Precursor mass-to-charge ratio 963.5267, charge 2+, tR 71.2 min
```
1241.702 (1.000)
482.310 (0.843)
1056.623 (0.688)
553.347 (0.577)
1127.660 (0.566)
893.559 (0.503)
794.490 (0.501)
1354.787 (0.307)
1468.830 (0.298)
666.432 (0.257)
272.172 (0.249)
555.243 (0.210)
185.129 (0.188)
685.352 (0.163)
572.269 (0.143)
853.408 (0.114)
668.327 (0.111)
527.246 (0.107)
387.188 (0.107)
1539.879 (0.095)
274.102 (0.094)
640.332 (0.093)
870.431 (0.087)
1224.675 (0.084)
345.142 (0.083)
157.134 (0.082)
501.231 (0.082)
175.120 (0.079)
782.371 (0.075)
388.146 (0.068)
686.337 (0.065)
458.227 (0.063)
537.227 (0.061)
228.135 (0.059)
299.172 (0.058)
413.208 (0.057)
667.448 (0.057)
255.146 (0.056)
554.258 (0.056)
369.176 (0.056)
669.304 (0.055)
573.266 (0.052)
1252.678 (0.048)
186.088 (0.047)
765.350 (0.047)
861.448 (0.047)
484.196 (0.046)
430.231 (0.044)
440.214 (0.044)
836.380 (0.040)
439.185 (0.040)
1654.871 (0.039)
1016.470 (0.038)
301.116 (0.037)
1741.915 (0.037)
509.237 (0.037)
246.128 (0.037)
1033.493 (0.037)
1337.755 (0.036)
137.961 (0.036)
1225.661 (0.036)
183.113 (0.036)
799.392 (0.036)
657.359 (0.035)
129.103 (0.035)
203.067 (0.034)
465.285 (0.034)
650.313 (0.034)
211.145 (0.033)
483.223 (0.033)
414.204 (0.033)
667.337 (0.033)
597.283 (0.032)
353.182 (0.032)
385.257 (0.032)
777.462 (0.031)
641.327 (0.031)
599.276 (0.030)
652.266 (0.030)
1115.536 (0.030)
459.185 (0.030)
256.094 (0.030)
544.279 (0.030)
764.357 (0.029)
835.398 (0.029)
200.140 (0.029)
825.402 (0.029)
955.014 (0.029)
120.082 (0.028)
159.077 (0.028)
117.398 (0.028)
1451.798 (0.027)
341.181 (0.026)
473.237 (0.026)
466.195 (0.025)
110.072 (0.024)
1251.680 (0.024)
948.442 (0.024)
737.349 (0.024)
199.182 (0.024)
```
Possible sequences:
- LASDANLNAYVQLAPLPR (confidence 0.99)
Calculated monoisotopic mass: 1925.0371 Da
Mass error: +0.9 ppm
Cleavages seen: 15 of 17
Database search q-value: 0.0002
Protein match: pancreatic elastase (cela1.5, Q6DHC9)
Protein positions: 131-148
Observed mass: 1925.039 Da
Ions assigned: a2 (157.13); int AS (159.08); y1 (175.12); b2 (185.13); int AN (186.09); int NL-CO (200.14); int SD (203.07); int PL (211.15); int NL (228.14); y2-NH3 (255.15); int ASD-H2O (256.09); y2 (272.17); int ASD (274.10); int ANL (299.17); int DAN (301.12); int ASDA (345.14); b4-H2O (369.18); y3 (385.26); b4 (387.19); int SDAN (388.15); a5 (430.23); b5-H2O (440.21); b5 (458.23); y4-NH3 (465.29); y4 (482.31); y5 (553.35); b6-H2O (554.26); b6-NH3 (555.24); b6 (572.27); a7 (657.36); y6 (666.43); b7-H2O (667.34); b7-NH3 (668.33); b7 (685.35); y7-NH3 (777.46); b8-NH3 (782.37); y7 (794.49); b8 (799.39); b9-NH3 (853.41); b9 (870.43); y8 (893.56); parent-NH3 2+ (955.01); b10-NH3 (1016.47); b10 (1033.49); y9 (1056.62); b11-NH3 (1115.54); y10 (1127.66); y11-NH3 (1224.68); y11 (1241.70); y12-NH3 (1337.76); y12 (1354.79); y13-NH3 (1451.80); y13 (1468.83); y14 (1539.88); b16 (1654.87); y16 (1741.92)

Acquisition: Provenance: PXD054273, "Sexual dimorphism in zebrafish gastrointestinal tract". Taxonomy: Danio rerio. Sample conditions: material: gastrointestinal tract. The digest was prepared with trypsin. The peptide ions were fragmented by HCD; the mass spectrometer was Q Exactive HF.